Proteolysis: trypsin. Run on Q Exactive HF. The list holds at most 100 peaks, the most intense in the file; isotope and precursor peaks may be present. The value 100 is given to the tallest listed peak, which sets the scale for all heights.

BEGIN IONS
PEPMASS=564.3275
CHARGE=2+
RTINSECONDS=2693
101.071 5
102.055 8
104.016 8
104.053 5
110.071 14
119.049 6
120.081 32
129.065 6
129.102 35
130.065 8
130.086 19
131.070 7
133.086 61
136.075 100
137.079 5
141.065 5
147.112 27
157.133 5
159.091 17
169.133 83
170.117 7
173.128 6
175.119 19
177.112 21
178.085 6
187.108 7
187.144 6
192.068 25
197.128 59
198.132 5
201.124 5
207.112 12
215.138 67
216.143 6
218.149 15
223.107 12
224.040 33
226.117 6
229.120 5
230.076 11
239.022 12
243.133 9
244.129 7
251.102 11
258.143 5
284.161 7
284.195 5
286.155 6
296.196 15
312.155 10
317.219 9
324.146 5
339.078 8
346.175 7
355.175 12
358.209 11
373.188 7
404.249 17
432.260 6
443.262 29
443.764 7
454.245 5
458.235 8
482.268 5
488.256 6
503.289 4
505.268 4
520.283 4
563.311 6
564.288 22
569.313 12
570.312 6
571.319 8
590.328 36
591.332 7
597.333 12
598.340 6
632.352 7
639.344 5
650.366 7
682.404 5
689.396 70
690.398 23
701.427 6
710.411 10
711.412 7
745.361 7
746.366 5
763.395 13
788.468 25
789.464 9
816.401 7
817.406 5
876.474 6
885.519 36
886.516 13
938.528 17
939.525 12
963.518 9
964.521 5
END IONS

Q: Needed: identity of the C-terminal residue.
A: That is lysine (K).

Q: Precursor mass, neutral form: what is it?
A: 1126.640 Da, calculated as (m/z − 1.00728) × 2.

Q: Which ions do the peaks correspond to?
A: 147.112 (y1+); 218.149 (y2+); 317.219 (y3+); 404.249 (y4+); 590.328 (y5+); 689.396 (y6+); 788.468 (y7+); 885.519 (y8+); 443.262 (y8++); 243.133 (b2+); 129.102 (y1-H2O+); 130.086 (y1-NH3+); 201.124 (y2-NH3+); 963.518 (b9-H2O+); 102.055 (a1+); 215.138 (a2+); 258.143 (int. SVA); 296.196 (int. PVV); 355.175 (int. VWS-H2O); 373.188 (int. VWS); 159.091 (immonium W); 216.143 (a2+ 13C); 443.764 (y8++ 13C); 591.332 (y5+ 13C); 690.398 (y6+ 13C); 789.464 (y7+ 13C); 886.516 (y8+ 13C); 964.521 (b9-H2O+ 13C)

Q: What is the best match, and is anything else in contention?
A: ELPVVWSVAK
Conf.: near certain, 99%

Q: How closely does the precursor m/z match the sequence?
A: The expected m/z is 564.3266, making the error +1.6 ppm.

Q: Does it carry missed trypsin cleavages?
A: Zero missed sites.